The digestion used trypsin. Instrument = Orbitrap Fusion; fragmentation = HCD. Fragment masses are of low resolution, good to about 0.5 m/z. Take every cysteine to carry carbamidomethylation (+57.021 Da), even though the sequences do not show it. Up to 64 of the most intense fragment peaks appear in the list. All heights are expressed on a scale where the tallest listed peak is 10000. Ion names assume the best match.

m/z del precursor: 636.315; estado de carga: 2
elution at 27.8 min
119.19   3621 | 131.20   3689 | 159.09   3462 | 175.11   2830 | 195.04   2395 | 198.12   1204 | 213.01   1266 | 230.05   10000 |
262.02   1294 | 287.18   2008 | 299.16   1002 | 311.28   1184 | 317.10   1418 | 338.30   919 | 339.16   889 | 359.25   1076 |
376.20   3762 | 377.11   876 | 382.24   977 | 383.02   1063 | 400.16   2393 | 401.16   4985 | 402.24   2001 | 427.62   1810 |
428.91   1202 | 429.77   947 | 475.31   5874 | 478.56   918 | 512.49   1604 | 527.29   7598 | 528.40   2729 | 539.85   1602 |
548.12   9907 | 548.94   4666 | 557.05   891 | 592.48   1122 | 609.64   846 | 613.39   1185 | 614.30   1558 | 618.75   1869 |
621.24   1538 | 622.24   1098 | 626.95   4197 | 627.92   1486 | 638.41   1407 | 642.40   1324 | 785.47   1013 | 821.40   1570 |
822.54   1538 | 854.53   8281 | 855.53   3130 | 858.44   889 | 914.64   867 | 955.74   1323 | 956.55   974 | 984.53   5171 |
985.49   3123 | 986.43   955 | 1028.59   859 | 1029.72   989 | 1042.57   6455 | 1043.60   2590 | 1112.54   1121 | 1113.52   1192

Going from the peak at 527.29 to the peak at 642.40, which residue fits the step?
The spacing comes out at 115.11. That corresponds to aspartate (D), residue mass 115.03.

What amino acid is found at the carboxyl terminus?
Arginine, written R.

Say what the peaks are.
* 175.11 = y1
* 359.25 = y3
* 527.29 = y5
* 642.40 = y6
* 854.53 = y8
* 1042.57 = y10
* 230.05 = b2
* 317.10 = b3
* 213.01 = b2-NH3
* 299.16 = b3-H2O
* 400.16 = b4-H2O
* 401.16 = b4-NH3
* 626.95 = parent-H2O(2+)
* 528.40 = y5 iso1
* 855.53 = y8 iso1
* 1043.60 = y10 iso1

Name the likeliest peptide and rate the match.
TQSTPDDPALAR, probability 99%

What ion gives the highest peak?
Ion b2 is the peak at m/z 230.05: the first 2 residues (TQ), charge 1+.

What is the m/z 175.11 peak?
m/z 175.11: y1, the last residue (R), charge 1+.